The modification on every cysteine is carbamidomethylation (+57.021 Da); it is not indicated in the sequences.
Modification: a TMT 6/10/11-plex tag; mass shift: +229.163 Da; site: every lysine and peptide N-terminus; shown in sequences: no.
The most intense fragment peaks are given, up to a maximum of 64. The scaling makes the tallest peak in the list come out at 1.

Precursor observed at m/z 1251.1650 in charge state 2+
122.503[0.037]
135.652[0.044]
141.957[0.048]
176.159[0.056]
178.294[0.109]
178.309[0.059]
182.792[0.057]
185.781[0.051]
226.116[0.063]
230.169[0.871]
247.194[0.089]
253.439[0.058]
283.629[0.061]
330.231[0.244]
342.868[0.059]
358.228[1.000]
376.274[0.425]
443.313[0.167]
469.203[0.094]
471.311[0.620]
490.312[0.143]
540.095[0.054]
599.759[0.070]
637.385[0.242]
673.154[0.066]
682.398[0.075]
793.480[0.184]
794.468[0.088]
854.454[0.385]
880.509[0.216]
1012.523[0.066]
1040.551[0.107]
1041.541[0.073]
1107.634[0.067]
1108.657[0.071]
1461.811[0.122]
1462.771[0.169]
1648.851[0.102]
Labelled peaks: 376.274: y1, 490.312: y2, 637.385: y3, 793.480: y5, 880.509: y6, 1107.634: y8, 358.228: b1, 471.311: b2, 682.398: b4, 854.454: b6, 330.231: a1, 443.313: a2, 226.116: int PQ, 469.203: int PQEN, 230.169: tag ion
Ranked matches:
#1 QLPNGDWPQENISGVFNK (confident)
Modified residues: only the fixed ones
Elemental formula: C107[13C]8H175N27[15N]2O33
Matched intensity: 74%
Protein match: Lanosterol synthase (Lss, Q8BLN5)
Taxon: Mus musculus
Order not fixed by the main ion series: P3-N4, G5-D6, W7-E10, N11-I12, G14-V15

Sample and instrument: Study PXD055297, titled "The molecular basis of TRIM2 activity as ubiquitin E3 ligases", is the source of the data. Species listed for the study: Homo sapiens and Mus musculus. Experimental condition: method: TMT isobaric labelling, high pH reversed-phase fractionation, nanoLC-MS/MS DDA; fraction: fraction 3. Cleaved with trypsin. MS2 fragmentation method: HCD.